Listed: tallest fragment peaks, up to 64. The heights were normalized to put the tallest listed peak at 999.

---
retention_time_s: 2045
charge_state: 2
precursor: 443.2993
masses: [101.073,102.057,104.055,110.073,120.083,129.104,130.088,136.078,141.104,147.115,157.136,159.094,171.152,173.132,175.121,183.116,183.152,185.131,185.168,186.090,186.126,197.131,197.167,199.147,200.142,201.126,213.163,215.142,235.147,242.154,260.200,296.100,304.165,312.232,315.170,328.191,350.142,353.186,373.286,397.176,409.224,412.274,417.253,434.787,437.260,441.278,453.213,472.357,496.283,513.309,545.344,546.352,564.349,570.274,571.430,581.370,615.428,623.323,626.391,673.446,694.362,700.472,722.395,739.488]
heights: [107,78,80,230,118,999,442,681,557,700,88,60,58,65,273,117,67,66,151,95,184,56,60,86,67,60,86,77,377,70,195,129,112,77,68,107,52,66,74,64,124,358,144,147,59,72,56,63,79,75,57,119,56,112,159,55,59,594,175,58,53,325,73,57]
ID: [Carbamidomethyl]-KEVVLLK, toss-up, 60%; K[Carbamidomethyl]EVVLLK, long shot, 30%
Same sequence; the site is what is uncertain.
Protein's organism: Brochothrix thermosphacta
Precursor neutral mass: 884.584 Da
Peak assignments (best match): 147.12 = y1, 260.20 = y2, 373.29 = y3, 472.36 = y4, 571.43 = y5, 700.47 = y6, 186.13 = b1, 315.17 = b2, 513.31 = b4, 626.39 = b5, 739.49 = b6, 129.10 = y1-18, 130.09 = y1-17, 496.28 = b4-17, 434.79 = p-17^2, 312.23 = int VVL, 328.19 = int EVV, 441.28 = int EVVL, 102.06 = imm. E

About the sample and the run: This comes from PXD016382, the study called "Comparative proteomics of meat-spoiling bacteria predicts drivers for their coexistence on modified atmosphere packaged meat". Experimental condition: material: bacterial cells; medium: meat simulation medium; time: exponential growth phase. The peptides result from digestion with trypsin. Fragmentation: HCD; instrument: Q Exactive HF-X.